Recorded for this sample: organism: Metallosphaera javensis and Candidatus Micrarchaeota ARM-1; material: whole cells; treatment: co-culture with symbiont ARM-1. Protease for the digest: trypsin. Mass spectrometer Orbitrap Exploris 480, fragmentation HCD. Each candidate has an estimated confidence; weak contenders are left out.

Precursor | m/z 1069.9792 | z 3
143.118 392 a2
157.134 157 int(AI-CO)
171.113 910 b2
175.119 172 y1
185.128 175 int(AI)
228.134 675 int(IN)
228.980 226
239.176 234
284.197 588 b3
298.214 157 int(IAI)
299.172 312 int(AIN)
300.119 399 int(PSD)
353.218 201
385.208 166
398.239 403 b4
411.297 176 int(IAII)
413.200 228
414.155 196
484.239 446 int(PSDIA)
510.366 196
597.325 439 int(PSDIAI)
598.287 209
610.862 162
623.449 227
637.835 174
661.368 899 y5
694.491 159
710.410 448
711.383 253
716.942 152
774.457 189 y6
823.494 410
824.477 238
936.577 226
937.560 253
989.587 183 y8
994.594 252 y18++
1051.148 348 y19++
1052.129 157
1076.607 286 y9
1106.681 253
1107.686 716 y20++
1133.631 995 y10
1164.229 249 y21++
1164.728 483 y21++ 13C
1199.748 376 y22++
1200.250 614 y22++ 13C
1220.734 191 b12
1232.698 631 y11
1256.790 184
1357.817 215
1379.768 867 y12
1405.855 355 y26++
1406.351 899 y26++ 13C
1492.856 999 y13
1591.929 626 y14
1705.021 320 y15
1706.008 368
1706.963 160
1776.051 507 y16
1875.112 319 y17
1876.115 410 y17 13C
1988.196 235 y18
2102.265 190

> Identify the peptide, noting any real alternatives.
VAINPSDIAIIIIVALVLFVGSSKIPELFR [near certain, 99%]